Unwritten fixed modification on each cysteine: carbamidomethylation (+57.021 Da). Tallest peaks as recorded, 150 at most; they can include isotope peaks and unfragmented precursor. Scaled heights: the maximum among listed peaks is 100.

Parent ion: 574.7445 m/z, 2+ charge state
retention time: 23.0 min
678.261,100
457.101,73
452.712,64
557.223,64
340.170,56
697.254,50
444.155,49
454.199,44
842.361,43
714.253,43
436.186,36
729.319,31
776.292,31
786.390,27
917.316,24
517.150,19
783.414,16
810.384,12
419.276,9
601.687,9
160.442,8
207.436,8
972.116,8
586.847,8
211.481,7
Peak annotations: 678.261: y4+, 714.253: b5+, 842.361: y6-CH4SO+, 454.199: b4-NH3+
Best hit: ELNNY[+79.9663]IM[+15.9949]R
Posterior probability: 90%
Modified residues: phosphorylation on Y5 and oxidation on M7
Formula: C45H74N13O18PS
Calculated monoisotopic mass: 1147.4733 Da
Precursor error: +1.0 ppm
Bond coverage: 2 of 7
Protein match: Nucleolar protein 58 (NOP58, Q9Y2X3)
Order not shown by the fragments: E1-N4, I6-R8

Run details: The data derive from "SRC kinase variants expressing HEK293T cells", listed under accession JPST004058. The sample analysed here came from Homo sapiens. The sample: strain: HEK293T; material: cell lysate; extract: TiO2 phosphopeptide enrichment. The proteins were cleaved with trypsin.